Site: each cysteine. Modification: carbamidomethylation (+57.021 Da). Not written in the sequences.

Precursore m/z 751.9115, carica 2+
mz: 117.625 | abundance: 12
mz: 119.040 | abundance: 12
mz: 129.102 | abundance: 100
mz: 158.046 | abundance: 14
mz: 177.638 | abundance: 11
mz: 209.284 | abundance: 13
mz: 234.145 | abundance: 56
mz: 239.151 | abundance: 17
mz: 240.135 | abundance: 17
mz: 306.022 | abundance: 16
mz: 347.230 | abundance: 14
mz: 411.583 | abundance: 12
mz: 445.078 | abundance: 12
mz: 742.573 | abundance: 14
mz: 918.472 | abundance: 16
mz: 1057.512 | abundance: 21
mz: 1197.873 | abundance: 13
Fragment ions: 234.145 = y2 +SK; 347.230 = y3 +I; 918.472 = y9; 1057.512 = b11; 129.102 = y1-H2O; 239.151 = b2-H2O; 240.135 = b2-NH3
Proposed sequence: KQGGITSDQAAVISK - fairly high
Modifications: none; Molecular formula: C63H111N19O23; Calculated monoisotopic mass: 1501.8100 Da; Error: -1.0 ppm; Share of listed intensity explained: 65%; Bond coverage: 4 of 14; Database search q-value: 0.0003; Protein's organism: Homo sapiens; Measured neutral mass: 1501.808 Da

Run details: Source organism: Homo sapiens. The sample: run type: fraction series; material: kidney cortex biopsy, pooled; fraction: gel slice 20. Peptides were generated by digestion with trypsin. Spectra were acquired on Q Exactive HF.